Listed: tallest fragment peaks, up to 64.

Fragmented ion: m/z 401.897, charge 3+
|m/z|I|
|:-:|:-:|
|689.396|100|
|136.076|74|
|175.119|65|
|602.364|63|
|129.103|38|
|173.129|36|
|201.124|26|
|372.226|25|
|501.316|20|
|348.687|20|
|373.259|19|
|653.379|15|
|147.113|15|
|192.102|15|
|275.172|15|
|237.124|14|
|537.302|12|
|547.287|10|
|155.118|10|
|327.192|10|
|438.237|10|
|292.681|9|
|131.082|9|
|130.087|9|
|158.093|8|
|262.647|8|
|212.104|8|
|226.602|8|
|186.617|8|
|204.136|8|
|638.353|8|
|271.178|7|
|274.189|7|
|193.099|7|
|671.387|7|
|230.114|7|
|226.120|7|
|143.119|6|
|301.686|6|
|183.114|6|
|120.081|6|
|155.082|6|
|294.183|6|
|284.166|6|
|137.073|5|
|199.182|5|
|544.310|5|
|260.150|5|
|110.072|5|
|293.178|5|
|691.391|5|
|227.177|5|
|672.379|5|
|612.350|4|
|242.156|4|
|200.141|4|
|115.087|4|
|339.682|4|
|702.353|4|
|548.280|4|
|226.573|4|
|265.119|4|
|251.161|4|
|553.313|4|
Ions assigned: 147.11 y1, 275.17 y3, 372.23 y4, 186.62 y4^2, 544.31 y6, 547.29 b5, 129.10 y1-H2O, 130.09 y1-NH3, 200.14 y2-H2O, 201.12 y2-NH3, 131.08 a2, 226.12 internal PGA, 136.08 immonium Y
Match: SAKPYLATPGAK
Estimated probability: 0.90
Runners-up: none in contention
Formula: C55H90N14O16
Calculated monoisotopic mass: 1202.6659 Da
Backbone bonds with an ion: 5 of 11
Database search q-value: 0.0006
From protein: DNA-directed RNA polymerase subunit beta'' (rpoC2, P56764)
Species: Arabidopsis thaliana
Observed mass: 1202.669 Da

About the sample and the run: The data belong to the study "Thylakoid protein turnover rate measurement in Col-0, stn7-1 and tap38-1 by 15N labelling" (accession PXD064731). organism=Arabidopsis thaliana. Experimental condition: strain: Col-0; genotype: wild type; treatment: 15N metabolic labelling. Digest: trypsin. Instrument: Orbitrap Exploris 240 (fragmentation by HCD).